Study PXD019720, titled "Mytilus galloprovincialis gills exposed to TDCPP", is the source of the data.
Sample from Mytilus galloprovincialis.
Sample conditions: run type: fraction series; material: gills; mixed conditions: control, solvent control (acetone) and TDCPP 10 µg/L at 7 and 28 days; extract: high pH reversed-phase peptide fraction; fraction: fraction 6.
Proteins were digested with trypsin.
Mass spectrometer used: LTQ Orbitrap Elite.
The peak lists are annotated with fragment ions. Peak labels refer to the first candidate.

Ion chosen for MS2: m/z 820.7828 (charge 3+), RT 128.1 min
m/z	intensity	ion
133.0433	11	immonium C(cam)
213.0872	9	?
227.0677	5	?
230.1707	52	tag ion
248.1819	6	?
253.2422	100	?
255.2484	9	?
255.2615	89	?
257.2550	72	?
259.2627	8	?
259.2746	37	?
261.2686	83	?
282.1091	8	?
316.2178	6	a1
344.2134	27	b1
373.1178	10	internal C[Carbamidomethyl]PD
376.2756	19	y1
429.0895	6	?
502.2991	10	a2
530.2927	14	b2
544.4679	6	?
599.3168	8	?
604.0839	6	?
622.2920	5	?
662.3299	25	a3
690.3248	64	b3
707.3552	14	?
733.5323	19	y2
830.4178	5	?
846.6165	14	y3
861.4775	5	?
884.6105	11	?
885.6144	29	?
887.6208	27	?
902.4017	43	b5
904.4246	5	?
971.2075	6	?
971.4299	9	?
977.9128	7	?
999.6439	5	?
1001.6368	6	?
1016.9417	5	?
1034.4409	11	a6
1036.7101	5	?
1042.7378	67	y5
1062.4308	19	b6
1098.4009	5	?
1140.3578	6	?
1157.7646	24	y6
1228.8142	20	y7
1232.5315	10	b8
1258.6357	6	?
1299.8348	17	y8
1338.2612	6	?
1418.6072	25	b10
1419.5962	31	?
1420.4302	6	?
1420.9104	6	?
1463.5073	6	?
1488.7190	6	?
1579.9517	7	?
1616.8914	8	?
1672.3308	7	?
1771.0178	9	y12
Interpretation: [TMT6plex]-NWC[Carbamidomethyl]PDC[Carbamidomethyl]VAADPVIK[TMT6plex]K[TMT6plex] (prob. 0.99)
Precursor error: -0.3 ppm | Intensity explained: 42% | Protein's organism: Mytilus galloprovincialis | Precursor neutral mass: 2459.327 Da